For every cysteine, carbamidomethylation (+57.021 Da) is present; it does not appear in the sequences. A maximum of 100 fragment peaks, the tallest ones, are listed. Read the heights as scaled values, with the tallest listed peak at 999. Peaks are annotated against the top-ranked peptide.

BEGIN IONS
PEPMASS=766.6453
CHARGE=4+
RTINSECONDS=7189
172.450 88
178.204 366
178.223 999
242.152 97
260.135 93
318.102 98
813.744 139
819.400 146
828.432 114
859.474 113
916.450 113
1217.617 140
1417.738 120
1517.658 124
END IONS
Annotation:
- y8, 819.400
- y11 +GK[+114.0429]V, 1217.617
- y13 +LS, 1417.738
- y17++, 916.450
- b2 +IQ, 242.152
- b8, 828.432
First choice: IQDALSTVLQYAEDVLSGK[+114.0429]VSADNTVGR
Certainty: toss-up

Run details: The sample was sourced from Homo sapiens. Recorded for this sample: strain: HEK293T; material: cells; genotype: mysterin RING finger mutant (H4014N) overexpression; extract: K-ε-GG ubiquitin remnant peptide enrichment. The proteins had been digested by trypsin. The peptide ions were fragmented by HCD; the mass spectrometer was Orbitrap Fusion Lumos.